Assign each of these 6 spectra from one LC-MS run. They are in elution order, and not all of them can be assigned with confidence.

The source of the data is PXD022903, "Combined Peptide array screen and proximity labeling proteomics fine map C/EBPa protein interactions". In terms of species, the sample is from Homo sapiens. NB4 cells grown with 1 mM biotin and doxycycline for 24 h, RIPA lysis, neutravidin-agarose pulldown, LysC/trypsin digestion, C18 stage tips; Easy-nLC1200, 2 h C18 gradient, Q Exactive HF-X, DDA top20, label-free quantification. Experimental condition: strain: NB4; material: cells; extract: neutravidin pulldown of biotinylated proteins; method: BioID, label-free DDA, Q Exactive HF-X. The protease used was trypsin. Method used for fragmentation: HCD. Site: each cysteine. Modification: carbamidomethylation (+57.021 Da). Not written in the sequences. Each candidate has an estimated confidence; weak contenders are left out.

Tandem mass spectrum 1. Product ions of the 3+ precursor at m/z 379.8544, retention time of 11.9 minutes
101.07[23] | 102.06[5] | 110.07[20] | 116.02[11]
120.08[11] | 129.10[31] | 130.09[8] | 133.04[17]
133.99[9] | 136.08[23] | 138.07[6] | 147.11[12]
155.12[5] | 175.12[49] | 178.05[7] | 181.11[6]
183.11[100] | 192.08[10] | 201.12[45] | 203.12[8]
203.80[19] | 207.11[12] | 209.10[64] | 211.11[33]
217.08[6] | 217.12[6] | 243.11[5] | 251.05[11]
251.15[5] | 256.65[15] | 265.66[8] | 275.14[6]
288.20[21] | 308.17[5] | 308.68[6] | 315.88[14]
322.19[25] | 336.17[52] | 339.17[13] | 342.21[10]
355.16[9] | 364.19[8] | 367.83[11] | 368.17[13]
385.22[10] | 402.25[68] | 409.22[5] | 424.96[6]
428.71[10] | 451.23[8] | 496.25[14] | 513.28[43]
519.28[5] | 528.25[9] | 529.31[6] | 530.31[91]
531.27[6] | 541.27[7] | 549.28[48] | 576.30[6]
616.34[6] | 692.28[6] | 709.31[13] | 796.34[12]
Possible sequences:
- KGGVSCGT(-18.01)SFR: 85%
Bonds covered: 6 of 10 | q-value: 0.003
Marked peaks: 120.08 F immonium | 133.04 C(cam) immonium | 175.12 y1 | 275.14 y5 2+ | 322.19 y2 | 342.21 b4 | 355.16 y6 2+ | 409.22 y3 | 531.27 y5-H2O | 549.28 y5 | 692.28 y6-NH3 | 709.31 y6 | 796.34 y7

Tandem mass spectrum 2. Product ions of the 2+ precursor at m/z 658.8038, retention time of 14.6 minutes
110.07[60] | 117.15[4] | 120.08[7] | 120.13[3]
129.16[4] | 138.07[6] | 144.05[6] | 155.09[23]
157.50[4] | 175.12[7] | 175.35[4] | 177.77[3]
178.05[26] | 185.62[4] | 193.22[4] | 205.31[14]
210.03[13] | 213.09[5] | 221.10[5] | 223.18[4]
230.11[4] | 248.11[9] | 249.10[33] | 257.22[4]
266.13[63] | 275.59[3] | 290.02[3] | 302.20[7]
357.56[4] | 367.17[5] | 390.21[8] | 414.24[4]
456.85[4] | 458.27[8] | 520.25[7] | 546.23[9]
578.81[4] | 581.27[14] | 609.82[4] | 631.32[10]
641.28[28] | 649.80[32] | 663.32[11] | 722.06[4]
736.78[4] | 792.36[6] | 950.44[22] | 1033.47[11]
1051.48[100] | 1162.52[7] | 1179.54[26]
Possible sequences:
- HQTSAESWGTGR: 99%
Bonds covered: 7 of 11 | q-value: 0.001
Marked peaks: 110.07 H immonium | 175.12 y1 | 230.11 internal QT | 248.11 b2-H2O | 249.10 b2-NH3 | 266.13 b2 | 367.17 b3 | 390.21 y4 | 581.27 y11-H2O 2+ | 649.80 p-H2O 2+ | 663.32 y6 | 792.36 y7 | 950.44 y9 | 1033.47 y10-H2O | 1051.48 y10 | 1162.52 y11-NH3 | 1179.54 y11

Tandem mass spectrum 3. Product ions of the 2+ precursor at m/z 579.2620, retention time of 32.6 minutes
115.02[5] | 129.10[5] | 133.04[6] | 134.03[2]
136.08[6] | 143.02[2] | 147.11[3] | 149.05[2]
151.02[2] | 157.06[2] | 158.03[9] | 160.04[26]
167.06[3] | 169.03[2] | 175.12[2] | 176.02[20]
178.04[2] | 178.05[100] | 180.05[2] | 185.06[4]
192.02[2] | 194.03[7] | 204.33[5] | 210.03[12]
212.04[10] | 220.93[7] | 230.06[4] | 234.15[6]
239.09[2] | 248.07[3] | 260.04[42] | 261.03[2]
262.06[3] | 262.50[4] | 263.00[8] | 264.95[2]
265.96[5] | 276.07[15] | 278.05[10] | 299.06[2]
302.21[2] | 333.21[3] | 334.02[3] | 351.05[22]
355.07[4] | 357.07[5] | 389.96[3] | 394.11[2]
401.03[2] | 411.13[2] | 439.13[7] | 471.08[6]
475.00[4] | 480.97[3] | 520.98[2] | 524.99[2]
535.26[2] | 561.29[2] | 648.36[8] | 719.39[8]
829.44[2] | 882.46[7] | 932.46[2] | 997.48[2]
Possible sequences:
- CDYASVEVSK: 99%
Bonds covered: 7 of 9 | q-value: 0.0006
Marked peaks: 129.10 y1-H2O | 133.04 a1 | 136.08 Y immonium | 147.11 y1 | 234.15 y2 | 248.07 a2 | 276.07 b2 | 333.21 y3 | 411.13 a3 | 439.13 b3 | 648.36 y6 | 719.39 y7 | 882.46 y8 | 997.48 y9

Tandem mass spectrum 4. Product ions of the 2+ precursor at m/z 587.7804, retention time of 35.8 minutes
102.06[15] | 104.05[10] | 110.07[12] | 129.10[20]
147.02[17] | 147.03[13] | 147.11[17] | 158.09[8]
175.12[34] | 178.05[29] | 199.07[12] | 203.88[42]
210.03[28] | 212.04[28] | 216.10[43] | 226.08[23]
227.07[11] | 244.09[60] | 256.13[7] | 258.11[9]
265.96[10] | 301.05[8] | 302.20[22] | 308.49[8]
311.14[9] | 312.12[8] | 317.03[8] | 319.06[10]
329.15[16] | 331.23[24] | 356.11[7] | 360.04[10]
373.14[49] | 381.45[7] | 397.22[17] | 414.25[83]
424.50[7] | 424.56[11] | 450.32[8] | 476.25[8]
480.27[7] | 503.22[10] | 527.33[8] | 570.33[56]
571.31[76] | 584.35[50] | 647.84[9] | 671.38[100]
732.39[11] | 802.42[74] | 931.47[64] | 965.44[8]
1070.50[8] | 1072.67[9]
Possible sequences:
- NEEMSGLPAAR: 99%
Bonds covered: 7 of 10 | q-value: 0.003
Marked peaks: 102.06 E immonium | 104.05 M immonium | 158.09 y1-NH3 | 175.12 y1 | 216.10 a2 | 226.08 b2-H2O | 227.07 b2-NH3 | 244.09 b2 | 356.11 b3-NH3 | 373.14 b3 | 397.22 y4-NH3 | 414.25 y4 | 527.33 y5 | 584.35 y6 | 671.38 y7 | 802.42 y8 | 931.47 y9

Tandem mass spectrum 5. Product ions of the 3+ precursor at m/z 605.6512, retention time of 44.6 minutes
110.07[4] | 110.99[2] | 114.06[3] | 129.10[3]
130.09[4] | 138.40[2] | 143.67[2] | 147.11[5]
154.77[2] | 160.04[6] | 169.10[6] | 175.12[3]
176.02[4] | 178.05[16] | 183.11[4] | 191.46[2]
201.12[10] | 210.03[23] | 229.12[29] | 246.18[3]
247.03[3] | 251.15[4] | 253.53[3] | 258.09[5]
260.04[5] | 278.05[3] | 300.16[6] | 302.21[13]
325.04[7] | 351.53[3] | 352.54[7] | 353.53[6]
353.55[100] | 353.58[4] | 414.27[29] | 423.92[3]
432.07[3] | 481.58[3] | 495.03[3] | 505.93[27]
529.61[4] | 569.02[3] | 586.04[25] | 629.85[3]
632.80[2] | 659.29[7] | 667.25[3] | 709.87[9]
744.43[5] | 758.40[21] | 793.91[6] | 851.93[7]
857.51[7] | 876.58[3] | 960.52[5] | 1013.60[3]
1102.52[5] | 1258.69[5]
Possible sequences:
- LDAPCSGTGVISKDPAVK: 99%
Bonds covered: 10 of 17 | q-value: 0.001
Marked peaks: 129.10 y1-H2O | 130.09 y1-NH3 | 147.11 y1 | 201.12 a2 | 229.12 b2 | 246.18 y2 | 300.16 b3 | 414.27 y4 | 505.93 y15 3+ | 529.61 y16 3+ | 629.85 y13 2+ | 709.87 y14 2+ | 744.43 y7 | 758.40 y15 2+ | 793.91 y16 2+ | 857.51 y8 | 1013.60 y10 | 1258.69 y13

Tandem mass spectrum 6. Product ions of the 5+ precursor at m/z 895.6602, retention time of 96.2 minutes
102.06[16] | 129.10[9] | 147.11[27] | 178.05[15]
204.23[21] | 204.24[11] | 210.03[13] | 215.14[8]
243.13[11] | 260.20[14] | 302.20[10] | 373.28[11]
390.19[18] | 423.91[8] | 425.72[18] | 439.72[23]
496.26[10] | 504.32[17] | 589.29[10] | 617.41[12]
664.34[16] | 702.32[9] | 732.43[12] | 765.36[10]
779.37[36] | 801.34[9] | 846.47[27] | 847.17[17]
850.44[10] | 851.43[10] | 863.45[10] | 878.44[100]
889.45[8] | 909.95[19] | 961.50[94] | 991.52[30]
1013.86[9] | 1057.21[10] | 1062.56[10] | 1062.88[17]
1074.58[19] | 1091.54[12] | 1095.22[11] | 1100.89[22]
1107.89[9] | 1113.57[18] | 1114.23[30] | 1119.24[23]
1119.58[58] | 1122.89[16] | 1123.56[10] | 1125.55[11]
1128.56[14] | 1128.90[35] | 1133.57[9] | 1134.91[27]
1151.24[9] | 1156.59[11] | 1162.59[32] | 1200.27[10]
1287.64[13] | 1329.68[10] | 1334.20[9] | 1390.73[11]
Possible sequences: none found